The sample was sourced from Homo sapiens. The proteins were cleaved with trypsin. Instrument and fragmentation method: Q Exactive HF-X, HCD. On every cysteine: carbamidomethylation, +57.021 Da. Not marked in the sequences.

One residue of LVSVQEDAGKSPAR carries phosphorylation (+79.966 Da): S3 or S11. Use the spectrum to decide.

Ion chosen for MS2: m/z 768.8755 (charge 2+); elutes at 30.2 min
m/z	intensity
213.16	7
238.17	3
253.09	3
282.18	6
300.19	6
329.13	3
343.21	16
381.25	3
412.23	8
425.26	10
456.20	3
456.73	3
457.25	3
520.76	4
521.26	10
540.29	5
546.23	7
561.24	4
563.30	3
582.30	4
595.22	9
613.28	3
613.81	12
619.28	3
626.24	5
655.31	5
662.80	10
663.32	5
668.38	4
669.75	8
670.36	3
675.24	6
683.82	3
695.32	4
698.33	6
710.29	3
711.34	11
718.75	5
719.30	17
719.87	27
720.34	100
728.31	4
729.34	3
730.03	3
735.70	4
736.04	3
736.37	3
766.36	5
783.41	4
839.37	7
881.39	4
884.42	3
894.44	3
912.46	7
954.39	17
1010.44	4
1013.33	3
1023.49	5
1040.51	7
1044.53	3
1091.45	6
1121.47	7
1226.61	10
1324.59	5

The signal assigned to b3 at 300.19, y7 at 766.36 and y9 at 1010.44 is compatible with S11 and not with S3. LVSVQEDAGKS[Phospho]PAR, modified at S11.

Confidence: very strong
Annotated peaks: y3 at 343.21, y12-H3PO4++ at 613.81, y12-H3PO4 at 1226.61, y12++ at 662.80, y4-H3PO4 at 412.23, y10-NH3 at 1121.47, y10-H3PO4 at 1040.51, b2 at 213.16, y9-H3PO4 at 912.46, b3-H2O at 282.18, b3 at 300.19, y12 at 1324.59, y7 at 766.36, y9 at 1010.44, y10-H3PO4++ at 520.76, y7-H3PO4 at 668.38, y8-H3PO4 at 783.41, y6 at 695.32, y8 at 881.39, b4-H2O at 381.25, y11++ at 619.28, y9-H3PO4++ at 456.73